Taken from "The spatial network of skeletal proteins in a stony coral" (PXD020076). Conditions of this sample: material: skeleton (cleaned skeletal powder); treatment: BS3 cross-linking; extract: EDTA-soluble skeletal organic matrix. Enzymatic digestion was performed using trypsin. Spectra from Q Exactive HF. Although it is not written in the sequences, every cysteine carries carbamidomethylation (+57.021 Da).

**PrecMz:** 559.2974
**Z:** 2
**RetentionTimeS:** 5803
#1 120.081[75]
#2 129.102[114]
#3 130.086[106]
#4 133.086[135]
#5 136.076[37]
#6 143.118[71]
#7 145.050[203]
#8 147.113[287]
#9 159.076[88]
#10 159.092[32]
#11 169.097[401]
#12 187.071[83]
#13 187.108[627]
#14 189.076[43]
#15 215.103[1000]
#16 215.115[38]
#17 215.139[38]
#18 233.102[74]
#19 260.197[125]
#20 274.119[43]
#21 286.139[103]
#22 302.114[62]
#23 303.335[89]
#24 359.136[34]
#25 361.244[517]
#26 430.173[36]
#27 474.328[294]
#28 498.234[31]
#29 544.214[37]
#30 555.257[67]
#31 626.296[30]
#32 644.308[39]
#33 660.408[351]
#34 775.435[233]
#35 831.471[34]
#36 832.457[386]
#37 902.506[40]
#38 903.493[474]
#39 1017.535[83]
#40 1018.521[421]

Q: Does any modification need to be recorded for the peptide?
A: Yes. To report: deamidation on N5.

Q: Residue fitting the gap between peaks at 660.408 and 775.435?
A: It works out to 115.027, which fits asparagine (N) with deamidation (residue mass 115.027).

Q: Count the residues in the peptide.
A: Peptide length = 10 residues.

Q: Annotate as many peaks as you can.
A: y1 147.113, y2 260.197, y3 361.244, y4 474.328, y5 660.408, y6 775.435, y7 832.457, y8 903.493, y9 1018.521, b2 215.103, b3 286.139, y1-H2O 129.102, y1-NH3 130.086, a2 187.108, int DA-CO 159.076, int DA 187.071, int IT 215.139, int N[Deamidated]W-CO 274.119, int N[Deamidated]W 302.114, int GN[Deamidated]W 359.136, int AGN[Deamidated]W 430.173, immonium W 159.092

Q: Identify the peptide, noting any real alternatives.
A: VDAGN[Deamidated]WITIK, probability 99%

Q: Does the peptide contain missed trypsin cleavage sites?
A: No.

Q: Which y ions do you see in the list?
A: y1, y2, y3, y4, y5, y6, y7, y8 and y9.